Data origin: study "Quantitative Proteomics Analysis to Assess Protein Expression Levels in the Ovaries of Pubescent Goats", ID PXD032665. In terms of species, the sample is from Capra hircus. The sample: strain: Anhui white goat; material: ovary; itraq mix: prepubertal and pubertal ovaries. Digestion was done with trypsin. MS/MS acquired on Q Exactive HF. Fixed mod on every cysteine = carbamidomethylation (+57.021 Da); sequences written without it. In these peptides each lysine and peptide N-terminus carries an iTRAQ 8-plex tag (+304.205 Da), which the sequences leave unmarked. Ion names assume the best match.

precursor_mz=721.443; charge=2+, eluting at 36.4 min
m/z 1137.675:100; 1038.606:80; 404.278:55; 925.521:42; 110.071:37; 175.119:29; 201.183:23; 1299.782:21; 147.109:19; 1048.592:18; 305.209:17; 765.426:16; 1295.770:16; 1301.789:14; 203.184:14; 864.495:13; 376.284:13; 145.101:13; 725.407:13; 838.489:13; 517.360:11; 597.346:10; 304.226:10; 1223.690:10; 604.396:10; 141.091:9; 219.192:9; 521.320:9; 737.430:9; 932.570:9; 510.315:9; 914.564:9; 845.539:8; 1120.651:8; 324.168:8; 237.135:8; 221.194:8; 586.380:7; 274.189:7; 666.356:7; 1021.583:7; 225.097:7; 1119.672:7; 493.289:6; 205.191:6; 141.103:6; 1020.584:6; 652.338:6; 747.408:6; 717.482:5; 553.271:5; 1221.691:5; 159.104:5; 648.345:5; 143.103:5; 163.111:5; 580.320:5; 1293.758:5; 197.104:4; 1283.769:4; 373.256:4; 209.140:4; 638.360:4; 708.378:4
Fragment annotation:
ion	m/z
y1	175.12
y2	274.19
y3	373.26
y4	510.32
y5	597.35
y6	725.41
y7	838.49
y8	925.52
y9	1038.61
b1	404.28
b2	517.36
b3	604.40
b4	717.48
b5	845.54
b6	932.57
y4-NH3	493.29
y5-NH3	580.32
y6-NH3	708.38
y9-H2O	1020.58
y9-NH3	1021.58
b3-H2O	586.38
b6-H2O	914.56
a1	376.28
int SH-CO	197.10
int HV-CO	209.14
int SH	225.10
int HV	237.14
int SHV	324.17
imm(H)	110.07
Best hit: VLSIQSHVVR [0.99]
Molecular formula: C57[13C]7H112N19[15N]O17; Theoretical neutral mass: 1440.8720 Da; Matched intensity: 49%; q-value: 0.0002; Protein match: Pyridoxal kinase (PDXK, A0A452DXS3); Protein's organism: Capra hircus; Precursor neutral mass: 1440.871 Da; Order not shown by the fragments: none